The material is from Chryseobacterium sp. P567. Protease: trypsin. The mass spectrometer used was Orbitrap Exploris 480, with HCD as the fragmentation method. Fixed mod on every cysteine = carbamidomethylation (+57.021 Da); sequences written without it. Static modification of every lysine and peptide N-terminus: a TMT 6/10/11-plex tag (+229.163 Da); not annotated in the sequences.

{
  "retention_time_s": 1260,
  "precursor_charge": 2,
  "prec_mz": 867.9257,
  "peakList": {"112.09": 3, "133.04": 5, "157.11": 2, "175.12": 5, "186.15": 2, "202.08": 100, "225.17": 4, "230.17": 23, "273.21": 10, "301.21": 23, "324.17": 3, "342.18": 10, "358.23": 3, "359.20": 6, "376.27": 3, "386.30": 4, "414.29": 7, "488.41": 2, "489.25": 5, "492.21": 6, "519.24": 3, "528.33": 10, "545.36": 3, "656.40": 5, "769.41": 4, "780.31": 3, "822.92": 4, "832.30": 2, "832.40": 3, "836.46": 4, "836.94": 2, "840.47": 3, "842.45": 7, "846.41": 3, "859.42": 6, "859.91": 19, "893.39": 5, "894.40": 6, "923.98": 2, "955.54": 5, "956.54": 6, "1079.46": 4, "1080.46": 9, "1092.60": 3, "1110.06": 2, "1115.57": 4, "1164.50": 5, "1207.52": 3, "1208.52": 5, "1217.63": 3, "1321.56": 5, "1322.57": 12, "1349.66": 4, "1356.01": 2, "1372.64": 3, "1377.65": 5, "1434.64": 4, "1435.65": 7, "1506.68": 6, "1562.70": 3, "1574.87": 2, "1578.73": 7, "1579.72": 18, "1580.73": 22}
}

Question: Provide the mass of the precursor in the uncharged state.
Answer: Result 1733.837 Da; calc: (m/z − 1.00728) × 2.

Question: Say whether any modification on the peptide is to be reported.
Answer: No, none to report.

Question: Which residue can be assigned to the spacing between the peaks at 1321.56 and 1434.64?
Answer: Observed difference: 113.08. Matching residue: leucine or isoleucine (L/I). Residue mass: 113.08.

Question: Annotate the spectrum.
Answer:
ion	m/z
immonium R-NH3	112.09
immonium C(cam)	133.04
y1-H2O	157.11
y1	175.12
tag ion	230.17
a1	273.21
b1	301.21
y3-NH3	342.18
y3	359.20
a2	386.30
b2	414.29
y4	519.24
b3	528.33
b4	656.40
y6	780.31
b6	842.45
parent-NH3++	859.42
y7	893.39
b7	955.54
y9	1079.46
b8	1115.57
y10	1207.52
y11	1321.56
y12	1434.64
y12 iso1	1435.65

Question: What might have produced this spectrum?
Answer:
1. ALNQGEICTCPSR (firm, 99%)

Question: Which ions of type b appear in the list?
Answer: b1, b2, b3, b4, b6, b7 and b8.

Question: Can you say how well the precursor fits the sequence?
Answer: The theoretical value, m/z 867.9269, yields a relative error of -1.3 ppm.

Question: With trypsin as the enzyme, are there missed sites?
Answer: Missed sites: 0.

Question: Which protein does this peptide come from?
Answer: Aldehyde dehydrogenase (EG352_09525, A0AAD0YZX3, Chryseobacterium indologenes), residues 297 to 309 (shared; other genes: 5).